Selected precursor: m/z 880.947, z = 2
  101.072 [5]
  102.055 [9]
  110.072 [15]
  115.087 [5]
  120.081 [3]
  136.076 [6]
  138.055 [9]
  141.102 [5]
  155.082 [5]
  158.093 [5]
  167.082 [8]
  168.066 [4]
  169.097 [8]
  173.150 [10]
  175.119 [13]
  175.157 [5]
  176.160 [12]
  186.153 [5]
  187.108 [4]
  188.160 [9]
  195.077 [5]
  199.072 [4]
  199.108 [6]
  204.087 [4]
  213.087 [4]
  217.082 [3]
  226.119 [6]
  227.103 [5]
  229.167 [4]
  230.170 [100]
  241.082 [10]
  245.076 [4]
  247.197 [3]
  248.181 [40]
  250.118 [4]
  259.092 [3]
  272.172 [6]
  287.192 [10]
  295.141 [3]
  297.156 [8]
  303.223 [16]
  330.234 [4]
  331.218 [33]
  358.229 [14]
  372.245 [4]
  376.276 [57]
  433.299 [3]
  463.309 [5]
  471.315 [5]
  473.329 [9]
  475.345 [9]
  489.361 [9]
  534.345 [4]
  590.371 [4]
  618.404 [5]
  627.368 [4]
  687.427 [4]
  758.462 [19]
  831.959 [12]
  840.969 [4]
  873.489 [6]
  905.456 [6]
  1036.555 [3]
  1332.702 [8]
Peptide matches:
1. [TMT6plex]-TPAQYDAS[Phospho]ELK[TMT6plex] (0.99)
Molecular formula: C69[13C]8H124N15[15N]2O27P
Calculated monoisotopic mass: 1759.8799 Da
Backbone bonds with an ion: 6 of 10
Observed mass: 1759.879 Da
Order not fixed by the main ion series: P2-Q4, Y5-D6, A7-S8
What each peak is:
  376.276 y1
  489.361 y2
  618.404 y3
  331.218 b1
  627.368 b4
  905.456 b6
  687.427 y4-H3PO4
  758.462 y5-H3PO4
  873.489 y6-H3PO4
  1036.555 y7-H3PO4
  1332.702 y10-H3PO4
  303.223 a1
  471.315 a3
  831.959 precursor-H3PO4²⁺
  297.156 internal-PAQ
  101.072 imm(Q)
  102.055 imm(E)
  136.076 imm(Y)
  230.170 whole tag

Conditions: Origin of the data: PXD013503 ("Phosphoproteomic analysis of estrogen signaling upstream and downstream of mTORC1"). organism=Homo sapiens. MS/MS acquired on Q Exactive.